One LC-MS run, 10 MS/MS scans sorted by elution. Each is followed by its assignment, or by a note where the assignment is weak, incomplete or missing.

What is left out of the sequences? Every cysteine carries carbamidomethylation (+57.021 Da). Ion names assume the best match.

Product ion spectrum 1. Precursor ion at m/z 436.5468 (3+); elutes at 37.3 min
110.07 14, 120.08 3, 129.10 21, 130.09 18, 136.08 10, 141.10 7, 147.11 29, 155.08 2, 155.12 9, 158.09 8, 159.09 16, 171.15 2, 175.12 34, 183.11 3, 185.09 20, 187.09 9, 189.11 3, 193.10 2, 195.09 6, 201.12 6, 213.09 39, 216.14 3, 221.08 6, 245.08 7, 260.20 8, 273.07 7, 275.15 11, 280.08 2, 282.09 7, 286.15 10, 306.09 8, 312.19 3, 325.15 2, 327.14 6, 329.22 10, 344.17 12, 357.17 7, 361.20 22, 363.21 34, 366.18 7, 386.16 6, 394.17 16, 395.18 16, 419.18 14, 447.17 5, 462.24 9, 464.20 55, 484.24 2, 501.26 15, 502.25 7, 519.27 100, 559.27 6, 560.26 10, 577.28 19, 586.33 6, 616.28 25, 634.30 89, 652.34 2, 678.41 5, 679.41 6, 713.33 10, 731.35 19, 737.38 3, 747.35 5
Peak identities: 175.12 -> y1; 361.20 -> y2; 462.24 -> y3; 519.27 -> y4; 634.30 -> y5; 731.35 -> y6; 366.18 -> y6++; 464.20 -> b3; 577.28 -> b4; 158.09 -> y1-NH3; 344.17 -> y2-NH3; 501.26 -> y4-H2O; 616.28 -> y5-H2O; 713.33 -> y6-H2O; 357.17 -> y6-H2O++; 559.27 -> b4-H2O; 560.26 -> b4-NH3; 185.09 -> internal PD-CO; 213.09 -> internal PD; 120.08 -> imm. F; 159.09 -> imm. W
Candidate: FRCLPDGTWR (prob. 0.90)

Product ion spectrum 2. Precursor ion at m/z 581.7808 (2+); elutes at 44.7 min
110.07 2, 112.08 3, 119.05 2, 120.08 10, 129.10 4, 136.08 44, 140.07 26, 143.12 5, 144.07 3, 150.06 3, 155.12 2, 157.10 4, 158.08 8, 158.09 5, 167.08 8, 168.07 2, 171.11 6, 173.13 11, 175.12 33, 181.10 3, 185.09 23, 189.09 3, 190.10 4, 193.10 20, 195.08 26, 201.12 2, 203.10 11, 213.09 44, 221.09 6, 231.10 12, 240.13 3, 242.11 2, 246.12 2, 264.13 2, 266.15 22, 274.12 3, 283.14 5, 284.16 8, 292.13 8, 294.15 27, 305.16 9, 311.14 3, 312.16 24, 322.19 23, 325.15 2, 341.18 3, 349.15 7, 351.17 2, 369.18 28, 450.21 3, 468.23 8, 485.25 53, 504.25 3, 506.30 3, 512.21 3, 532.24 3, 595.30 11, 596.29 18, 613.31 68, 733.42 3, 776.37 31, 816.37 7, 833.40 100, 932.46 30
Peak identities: 175.12 -> y1; 322.19 -> y2; 485.25 -> y3; 613.31 -> y4; 776.37 -> y5; 833.40 -> y6; 932.46 -> y7; 231.10 -> b2; 158.09 -> y1-NH3; 305.16 -> y2-NH3; 468.23 -> y3-NH3; 595.30 -> y4-H2O; 596.29 -> y4-NH3; 816.37 -> y6-NH3; 213.09 -> b2-H2O; 312.16 -> b3-H2O; 369.18 -> b4-H2O; 532.24 -> b5-H2O; 203.10 -> a2; 129.10 -> internal VG-CO; 157.10 -> internal VG; 173.13 -> internal TV-CO; 193.10 -> internal GY-CO; 201.12 -> internal TV; 221.09 -> internal GY; 264.13 -> internal YQ-CO; 283.14 -> internal YF-CO; 292.13 -> internal YQ; 311.14 -> internal YF; 349.15 -> internal GYQ; 512.21 -> internal GYQY; 120.08 -> imm. F; 136.08 -> imm. Y
Candidate: ETVGYQYFR (prob. 0.99)

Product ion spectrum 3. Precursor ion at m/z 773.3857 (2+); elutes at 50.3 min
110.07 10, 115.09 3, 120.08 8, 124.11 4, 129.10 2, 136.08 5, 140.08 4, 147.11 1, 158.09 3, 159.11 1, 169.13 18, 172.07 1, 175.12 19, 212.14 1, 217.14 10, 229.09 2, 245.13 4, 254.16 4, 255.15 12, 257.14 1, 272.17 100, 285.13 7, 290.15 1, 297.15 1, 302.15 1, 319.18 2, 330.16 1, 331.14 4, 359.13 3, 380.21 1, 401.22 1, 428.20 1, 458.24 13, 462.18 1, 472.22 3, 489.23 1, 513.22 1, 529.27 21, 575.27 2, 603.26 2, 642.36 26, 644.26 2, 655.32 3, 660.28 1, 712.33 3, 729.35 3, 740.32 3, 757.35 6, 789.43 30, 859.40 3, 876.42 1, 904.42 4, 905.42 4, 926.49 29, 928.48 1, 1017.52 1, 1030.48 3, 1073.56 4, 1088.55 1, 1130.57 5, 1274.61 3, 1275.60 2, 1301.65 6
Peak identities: 175.12 -> y1; 272.17 -> y2; 401.22 -> y3; 458.24 -> y4; 529.27 -> y5; 642.36 -> y6; 789.43 -> y7; 926.49 -> y8; 1073.56 -> y9; 1130.57 -> y10; 1301.65 -> y12; 245.13 -> b2; 302.15 -> b3; 757.35 -> b7; 904.42 -> b8; 1017.52 -> b9; 1088.55 -> b10; 1274.61 -> b12; 158.09 -> y1-NH3; 254.16 -> y2-H2O; 255.15 -> y2-NH3; 603.26 -> b6-NH3; 740.32 -> b7-NH3; 217.14 -> a2; 729.35 -> a7; 876.42 -> a8; 172.07 -> internal GN; 229.09 -> internal GNG; 257.14 -> internal FH-CO; 285.13 -> internal FH; 489.23 -> internal GFHF; 110.07 -> imm. H; 120.08 -> imm. F; 905.42 -> b8 iso1
Candidate: LMGNGFHFLAGEPR (prob. 0.99)

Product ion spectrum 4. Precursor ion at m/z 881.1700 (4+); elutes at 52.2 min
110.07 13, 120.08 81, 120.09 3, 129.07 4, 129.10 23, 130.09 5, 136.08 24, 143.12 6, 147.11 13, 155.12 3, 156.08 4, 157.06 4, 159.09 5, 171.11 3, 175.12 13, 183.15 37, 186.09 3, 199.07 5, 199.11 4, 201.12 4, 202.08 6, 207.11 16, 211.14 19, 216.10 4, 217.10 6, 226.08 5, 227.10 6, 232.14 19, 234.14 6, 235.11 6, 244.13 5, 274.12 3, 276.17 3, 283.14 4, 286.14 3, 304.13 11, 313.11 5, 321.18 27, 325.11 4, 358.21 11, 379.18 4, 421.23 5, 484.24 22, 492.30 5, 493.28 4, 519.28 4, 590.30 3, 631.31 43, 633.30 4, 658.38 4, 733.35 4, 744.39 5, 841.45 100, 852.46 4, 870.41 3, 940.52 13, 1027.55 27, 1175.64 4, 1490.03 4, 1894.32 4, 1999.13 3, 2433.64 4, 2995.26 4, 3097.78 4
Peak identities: 147.11 -> y1; 234.14 -> y2; 321.18 -> y3; 484.24 -> y4; 631.31 -> y5; 744.39 -> y6; 841.45 -> y7; 421.23 -> y7++; 940.52 -> y8; 1027.55 -> y9; 244.13 -> b2; 658.38 -> b6; 852.46 -> b8; 733.35 -> b13++; 129.10 -> y1-H2O; 130.09 -> y1-NH3; 227.10 -> b2-NH3; 870.41 -> b16-NH3++; 143.12 -> internal LG-CO; 171.11 -> internal LG; 183.15 -> internal PI-CO; 186.09 -> internal QG; 201.12 -> internal SL; 202.08 -> internal GGS; 207.11 -> internal SF-CO; 211.14 -> internal PI; 216.10 -> internal SQ; 217.10 -> internal SF-H2O; 235.11 -> internal SF; 358.21 -> internal PIF; 110.07 -> imm. H; 120.08 -> imm. F; 136.08 -> imm. Y
Candidate: KDLTSLGHNENQQGSFSSQGGSSFSVPIFYSSK picked at isotope +1 (prob. 0.40); alternatively KDLTSLGHNENQQGSFSSQ(deam)GGSSFSVPIFYSSK (prob. 0.35); alternatively KDLTSLGHNEN(deam)QQGSFSSQGGSSFSVPIFYSSK (prob. 0.05); alternatively KDLTSLGHN(deam)ENQQGSFSSQGGSSFSVPIFYSSK (prob. 0.05)

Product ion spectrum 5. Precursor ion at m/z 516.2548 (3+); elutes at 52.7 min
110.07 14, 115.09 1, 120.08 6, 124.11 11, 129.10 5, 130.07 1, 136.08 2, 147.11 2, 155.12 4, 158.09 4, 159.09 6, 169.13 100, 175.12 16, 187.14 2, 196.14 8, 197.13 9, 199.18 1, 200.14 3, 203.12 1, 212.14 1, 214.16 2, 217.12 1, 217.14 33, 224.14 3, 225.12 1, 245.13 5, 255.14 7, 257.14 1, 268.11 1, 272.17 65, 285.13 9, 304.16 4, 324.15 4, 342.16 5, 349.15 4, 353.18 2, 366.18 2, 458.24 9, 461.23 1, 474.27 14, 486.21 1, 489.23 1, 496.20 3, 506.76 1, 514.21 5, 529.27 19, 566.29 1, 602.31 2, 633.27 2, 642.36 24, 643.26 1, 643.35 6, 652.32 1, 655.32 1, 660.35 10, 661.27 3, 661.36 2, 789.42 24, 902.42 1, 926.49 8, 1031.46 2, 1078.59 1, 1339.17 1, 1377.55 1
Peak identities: 175.12 -> y1; 272.17 -> y2; 458.24 -> y4; 529.27 -> y5; 642.36 -> y6; 789.42 -> y7; 926.49 -> y8; 245.13 -> b2; 158.09 -> y1-NH3; 255.14 -> y2-NH3; 217.14 -> a2; 257.14 -> internal FH-CO; 285.13 -> internal FH; 342.16 -> internal GFH; 489.23 -> internal GFHF; 110.07 -> imm. H; 120.08 -> imm. F
Candidate: LMGN(deam)GFHFLAGEPR (prob. 0.99)

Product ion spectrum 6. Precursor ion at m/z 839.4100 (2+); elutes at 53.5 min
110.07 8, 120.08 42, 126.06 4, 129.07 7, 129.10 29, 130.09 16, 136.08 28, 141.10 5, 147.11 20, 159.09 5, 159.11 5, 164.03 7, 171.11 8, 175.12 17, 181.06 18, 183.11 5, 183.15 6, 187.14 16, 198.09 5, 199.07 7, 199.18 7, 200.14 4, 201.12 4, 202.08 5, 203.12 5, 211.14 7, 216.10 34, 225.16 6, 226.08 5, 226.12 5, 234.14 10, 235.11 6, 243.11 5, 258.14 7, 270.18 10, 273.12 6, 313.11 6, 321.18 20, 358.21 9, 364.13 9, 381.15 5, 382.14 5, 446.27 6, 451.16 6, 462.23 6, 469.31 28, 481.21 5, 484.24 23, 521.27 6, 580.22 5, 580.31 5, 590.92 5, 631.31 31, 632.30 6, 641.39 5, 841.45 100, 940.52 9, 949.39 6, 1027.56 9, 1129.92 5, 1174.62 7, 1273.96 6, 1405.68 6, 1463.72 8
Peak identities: 147.11 -> y1; 234.14 -> y2; 321.18 -> y3; 484.24 -> y4; 631.31 -> y5; 841.45 -> y7; 940.52 -> y8; 1027.56 -> y9; 1174.62 -> y10; 1405.68 -> y13; 216.10 -> b2; 273.12 -> b3; 129.10 -> y1-H2O; 130.09 -> y1-NH3; 198.09 -> b2-H2O; 199.07 -> b2-NH3; 313.11 -> b4-NH3; 183.15 -> internal PI-CO; 202.08 -> internal GGS; 211.14 -> internal PI; 235.11 -> internal SF; 243.11 -> internal QGG; 358.21 -> internal PIF; 120.08 -> imm. F; 136.08 -> imm. Y
Candidate: SQGGSSFSVPIFYSSK (prob. 0.99)

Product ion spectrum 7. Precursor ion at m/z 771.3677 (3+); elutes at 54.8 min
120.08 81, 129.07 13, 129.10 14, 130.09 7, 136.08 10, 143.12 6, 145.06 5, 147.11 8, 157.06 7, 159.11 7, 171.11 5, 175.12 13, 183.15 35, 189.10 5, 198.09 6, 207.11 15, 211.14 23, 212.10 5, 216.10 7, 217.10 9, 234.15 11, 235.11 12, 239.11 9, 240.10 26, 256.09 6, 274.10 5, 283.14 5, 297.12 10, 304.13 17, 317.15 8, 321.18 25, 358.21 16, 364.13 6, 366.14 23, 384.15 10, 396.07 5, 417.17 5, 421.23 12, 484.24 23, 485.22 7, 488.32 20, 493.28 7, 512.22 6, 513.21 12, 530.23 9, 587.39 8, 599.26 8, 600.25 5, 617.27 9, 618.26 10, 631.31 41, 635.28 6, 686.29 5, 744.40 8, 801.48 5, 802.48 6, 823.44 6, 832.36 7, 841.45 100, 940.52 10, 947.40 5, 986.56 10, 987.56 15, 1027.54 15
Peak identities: 147.11 -> y1; 234.15 -> y2; 321.18 -> y3; 484.24 -> y4; 631.31 -> y5; 744.40 -> y6; 841.45 -> y7; 421.23 -> y7++; 940.52 -> y8; 1027.54 -> y9; 635.28 -> b6; 129.10 -> y1-H2O; 130.09 -> y1-NH3; 823.44 -> y7-H2O; 239.11 -> b2-H2O; 240.10 -> b2-NH3; 297.12 -> b3-NH3; 384.15 -> b4-NH3; 530.23 -> b5-H2O; 617.27 -> b6-H2O; 618.26 -> b6-NH3; 832.36 -> b8-H2O; 145.06 -> internal GS; 183.15 -> internal PI-CO; 198.09 -> internal SQ-H2O; 207.11 -> internal SF-CO; 211.14 -> internal PI; 216.10 -> internal SQ; 217.10 -> internal SF-H2O; 235.11 -> internal SF; 358.21 -> internal PIF; 120.08 -> imm. F; 136.08 -> imm. Y
Candidate: QQGSFSSQGGSSFSVPIFYSSK (prob. 0.90)

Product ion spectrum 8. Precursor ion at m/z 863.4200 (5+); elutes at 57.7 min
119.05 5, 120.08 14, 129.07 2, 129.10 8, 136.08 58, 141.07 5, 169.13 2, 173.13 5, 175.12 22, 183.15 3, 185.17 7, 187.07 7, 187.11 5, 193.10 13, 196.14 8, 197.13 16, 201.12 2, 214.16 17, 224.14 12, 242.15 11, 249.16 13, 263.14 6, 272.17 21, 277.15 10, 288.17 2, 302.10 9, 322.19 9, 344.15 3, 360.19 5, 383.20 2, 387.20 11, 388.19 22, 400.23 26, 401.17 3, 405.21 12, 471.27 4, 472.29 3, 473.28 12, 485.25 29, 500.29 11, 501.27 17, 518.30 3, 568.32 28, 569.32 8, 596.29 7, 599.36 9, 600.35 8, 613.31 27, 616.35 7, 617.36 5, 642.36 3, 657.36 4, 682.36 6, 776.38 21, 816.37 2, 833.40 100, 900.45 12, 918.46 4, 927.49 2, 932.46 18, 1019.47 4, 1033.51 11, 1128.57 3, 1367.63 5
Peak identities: 175.12 -> y1; 322.19 -> y2; 485.25 -> y3; 613.31 -> y4; 776.38 -> y5; 833.40 -> y6; 932.46 -> y7; 1033.51 -> y8; 596.29 -> y4-NH3; 816.37 -> y6-NH3; 173.13 -> internal IS-CO; 187.07 -> internal GE; 201.12 -> internal IS; 214.16 -> internal QL-CO; 242.15 -> internal QL; 249.16 -> internal LY-CO; 277.15 -> internal LY; 302.10 -> internal GED; 344.15 -> internal EDV; 401.17 -> internal VGED; 405.21 -> internal QLY; 518.30 -> internal QLYL; 120.08 -> imm. F; 136.08 -> imm. Y
Candidate: (ac)-PENGFIRNEKQLYLVGEDVEISCLTGFETVGYQYFR (prob. 0.60)

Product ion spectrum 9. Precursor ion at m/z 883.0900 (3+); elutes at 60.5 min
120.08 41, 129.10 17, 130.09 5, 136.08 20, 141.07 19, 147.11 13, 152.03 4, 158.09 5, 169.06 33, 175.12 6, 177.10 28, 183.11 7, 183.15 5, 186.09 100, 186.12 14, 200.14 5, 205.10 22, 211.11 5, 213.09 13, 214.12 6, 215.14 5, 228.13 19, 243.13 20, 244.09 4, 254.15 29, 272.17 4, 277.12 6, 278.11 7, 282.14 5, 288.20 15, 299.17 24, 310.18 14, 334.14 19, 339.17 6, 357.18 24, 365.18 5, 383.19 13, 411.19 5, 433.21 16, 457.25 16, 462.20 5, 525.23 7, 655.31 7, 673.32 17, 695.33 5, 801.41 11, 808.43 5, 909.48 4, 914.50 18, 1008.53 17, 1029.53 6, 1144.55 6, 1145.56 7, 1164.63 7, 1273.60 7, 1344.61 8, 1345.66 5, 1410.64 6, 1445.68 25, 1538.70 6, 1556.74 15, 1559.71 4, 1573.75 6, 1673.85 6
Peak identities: 147.11 -> y1; 310.18 -> y2; 457.25 -> y3; 673.32 -> y5; 801.41 -> y6; 914.50 -> y7; 1029.53 -> y8; 1144.55 -> y9; 1273.60 -> y10; 1445.68 -> y12; 1573.75 -> y13; 186.09 -> b2; 299.17 -> b3; 129.10 -> y1-H2O; 130.09 -> y1-NH3; 655.31 -> y5-H2O; 169.06 -> b2-NH3; 282.14 -> b3-NH3; 411.19 -> b4-NH3; 525.23 -> b5-NH3; 158.09 -> a2; 177.10 -> internal GF-CO; 186.12 -> internal NV-CO; 200.14 -> internal NL-CO; 205.10 -> internal GF; 214.12 -> internal NV; 215.14 -> internal LE-CO; 228.13 -> internal NL; 243.13 -> internal LE; 244.09 -> internal EN; 277.12 -> internal FE; 334.14 -> internal GFE; 339.17 -> internal NLE-H2O; 357.18 -> internal NLE; 433.21 -> internal VGFE; 120.08 -> imm. F; 136.08 -> imm. Y; 1145.56 -> y9 iso1
Candidate: ANLENVGFEVQTAEDDLKTDFYK picked at isotope +1 (prob. 0.65); alternatively ANLEN(deam)VGFEVQTAEDDLKTDFYK (prob. 0.25)

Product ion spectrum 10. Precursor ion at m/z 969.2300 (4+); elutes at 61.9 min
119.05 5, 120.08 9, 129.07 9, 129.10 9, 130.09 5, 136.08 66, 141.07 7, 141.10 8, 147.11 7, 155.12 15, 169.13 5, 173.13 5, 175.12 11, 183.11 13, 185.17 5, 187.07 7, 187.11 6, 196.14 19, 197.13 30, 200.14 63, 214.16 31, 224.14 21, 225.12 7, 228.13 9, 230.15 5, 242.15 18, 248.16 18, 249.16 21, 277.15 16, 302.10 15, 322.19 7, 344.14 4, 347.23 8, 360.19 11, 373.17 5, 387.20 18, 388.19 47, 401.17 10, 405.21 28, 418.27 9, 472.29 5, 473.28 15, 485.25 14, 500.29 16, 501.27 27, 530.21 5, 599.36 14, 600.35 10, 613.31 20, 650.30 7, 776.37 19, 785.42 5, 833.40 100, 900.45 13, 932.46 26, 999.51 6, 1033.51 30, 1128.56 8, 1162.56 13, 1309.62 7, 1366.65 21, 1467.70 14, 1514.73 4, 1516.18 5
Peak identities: 175.12 -> y1; 322.19 -> y2; 485.25 -> y3; 613.31 -> y4; 776.37 -> y5; 833.40 -> y6; 932.46 -> y7; 1033.51 -> y8; 1162.56 -> y9; 1309.62 -> y10; 1366.65 -> y11; 1467.70 -> y12; 302.10 -> internal GED; 344.14 -> internal EDV; 401.17 -> internal VGED; 405.21 -> internal QLY; 120.08 -> imm. F; 136.08 -> imm. Y
Candidate: FIRNEKQLYLVGEDVEISCLTGFETVGYQYFR (prob. 0.90)

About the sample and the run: Taxonomy: Homo sapiens. Fragmentation was done with HCD.